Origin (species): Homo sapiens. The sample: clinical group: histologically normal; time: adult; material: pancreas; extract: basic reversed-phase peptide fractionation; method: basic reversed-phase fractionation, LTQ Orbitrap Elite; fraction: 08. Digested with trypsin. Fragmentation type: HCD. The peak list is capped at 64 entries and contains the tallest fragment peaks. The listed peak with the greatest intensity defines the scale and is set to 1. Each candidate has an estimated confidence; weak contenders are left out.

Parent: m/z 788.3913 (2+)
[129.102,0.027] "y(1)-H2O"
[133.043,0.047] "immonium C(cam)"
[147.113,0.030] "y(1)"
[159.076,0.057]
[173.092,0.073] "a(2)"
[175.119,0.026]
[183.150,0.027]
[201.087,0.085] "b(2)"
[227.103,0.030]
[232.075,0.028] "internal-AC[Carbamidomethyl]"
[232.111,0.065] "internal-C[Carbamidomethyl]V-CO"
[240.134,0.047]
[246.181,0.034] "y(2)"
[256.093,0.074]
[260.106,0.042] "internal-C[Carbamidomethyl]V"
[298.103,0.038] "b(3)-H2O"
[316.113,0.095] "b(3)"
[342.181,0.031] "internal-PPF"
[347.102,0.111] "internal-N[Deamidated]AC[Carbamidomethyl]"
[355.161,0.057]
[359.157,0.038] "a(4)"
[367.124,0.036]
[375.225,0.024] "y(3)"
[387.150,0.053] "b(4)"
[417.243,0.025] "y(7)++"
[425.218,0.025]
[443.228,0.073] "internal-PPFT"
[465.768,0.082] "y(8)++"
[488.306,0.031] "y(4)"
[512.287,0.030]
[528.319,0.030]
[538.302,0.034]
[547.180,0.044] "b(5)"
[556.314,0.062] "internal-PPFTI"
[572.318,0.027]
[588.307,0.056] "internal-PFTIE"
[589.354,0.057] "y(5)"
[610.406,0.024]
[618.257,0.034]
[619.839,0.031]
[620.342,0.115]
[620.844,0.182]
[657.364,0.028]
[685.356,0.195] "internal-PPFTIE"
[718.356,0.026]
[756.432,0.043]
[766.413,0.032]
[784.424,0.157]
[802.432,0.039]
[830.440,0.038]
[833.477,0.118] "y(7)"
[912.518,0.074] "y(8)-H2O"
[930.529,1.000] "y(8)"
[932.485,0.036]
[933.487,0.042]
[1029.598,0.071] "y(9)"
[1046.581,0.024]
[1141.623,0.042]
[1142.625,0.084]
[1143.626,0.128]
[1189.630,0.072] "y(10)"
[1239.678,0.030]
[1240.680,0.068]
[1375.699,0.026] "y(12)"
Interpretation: AEN[Deamidated]AC[Carbamidomethyl]VPPFTIEVK
Estimated probability: 0.99
Chemical formula: C70H110N16O23S
Theoretical neutral mass: 1574.7650 Da
Matched intensity: 62%
Backbone bonds with an ion: 11 of 13
Protein match: Glycine amidinotransferase, mitochondrial (GATM, P50440)
Location: 83-96
Protein's organism: Homo sapiens
Measured neutral mass: 1574.768 Da
Stretches of unproven order: A1-E2, P8-F9